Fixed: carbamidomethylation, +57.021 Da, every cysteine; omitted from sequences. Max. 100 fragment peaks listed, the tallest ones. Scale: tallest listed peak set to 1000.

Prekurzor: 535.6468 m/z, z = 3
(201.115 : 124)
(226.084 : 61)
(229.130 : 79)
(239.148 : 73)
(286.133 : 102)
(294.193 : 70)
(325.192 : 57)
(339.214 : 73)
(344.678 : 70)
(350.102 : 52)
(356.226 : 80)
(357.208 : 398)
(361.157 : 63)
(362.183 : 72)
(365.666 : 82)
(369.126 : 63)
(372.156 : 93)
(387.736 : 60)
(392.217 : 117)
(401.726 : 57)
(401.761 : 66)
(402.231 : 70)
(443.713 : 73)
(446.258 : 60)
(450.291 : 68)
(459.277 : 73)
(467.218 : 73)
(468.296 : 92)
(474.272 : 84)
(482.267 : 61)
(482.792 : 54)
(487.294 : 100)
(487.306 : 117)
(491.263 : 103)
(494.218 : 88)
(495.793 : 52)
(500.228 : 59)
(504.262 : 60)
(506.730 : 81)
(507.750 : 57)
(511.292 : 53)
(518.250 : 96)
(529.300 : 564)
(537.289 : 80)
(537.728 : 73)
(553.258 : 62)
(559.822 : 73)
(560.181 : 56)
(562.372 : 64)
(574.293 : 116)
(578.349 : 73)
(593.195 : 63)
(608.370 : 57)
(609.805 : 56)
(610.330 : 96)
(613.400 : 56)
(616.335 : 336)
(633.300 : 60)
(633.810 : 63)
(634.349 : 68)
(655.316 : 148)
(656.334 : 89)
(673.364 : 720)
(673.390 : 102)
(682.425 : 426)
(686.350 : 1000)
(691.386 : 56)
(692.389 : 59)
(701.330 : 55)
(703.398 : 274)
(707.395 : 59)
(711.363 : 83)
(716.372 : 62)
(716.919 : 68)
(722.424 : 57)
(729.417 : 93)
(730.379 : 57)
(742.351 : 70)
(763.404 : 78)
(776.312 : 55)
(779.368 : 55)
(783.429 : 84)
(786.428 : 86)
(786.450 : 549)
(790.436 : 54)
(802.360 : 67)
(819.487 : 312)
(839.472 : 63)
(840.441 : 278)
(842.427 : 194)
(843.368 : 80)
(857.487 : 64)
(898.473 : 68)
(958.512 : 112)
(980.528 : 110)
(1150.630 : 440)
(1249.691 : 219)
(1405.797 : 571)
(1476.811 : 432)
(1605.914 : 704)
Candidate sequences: {"KAGVVGLGHIGEAVAAR": 0.99}
Modified residues: none; Molecular formula: C70H121N23O20; Monoisotopic mass: 1603.9158 Da; Explained intensity: 37%; Backbone bonds with an ion: 10 of 16; Organism: Caulobacter vibrioides; Residues whose order the peaks leave open: G3-V4, G6-L7, A13-R17
Explained peaks:
673.364 → y7
1405.797 → y15
786.450 → y8
1150.630 → y12
1476.811 → y16
682.425 → b8
616.335 → y6
819.487 → b9
703.398 → y15(2+)
1249.691 → y13
980.528 → y10
487.294 → y5
656.334 → y7-17
356.226 → b4
229.130 → y2-17
239.148 → b3-18
559.822 → b12(2+)
707.395 → b16-17(2+)
401.726 → b9-17(2+)
608.370 → b7-17

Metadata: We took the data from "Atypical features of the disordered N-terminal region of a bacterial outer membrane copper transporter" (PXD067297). The sample was prepared from Caulobacter vibrioides NA1000. Experimental condition: strain: NA1000; medium: PYE. Enzyme used for proteolysis: trypsin. Instrument for these spectra: timsTOF Pro.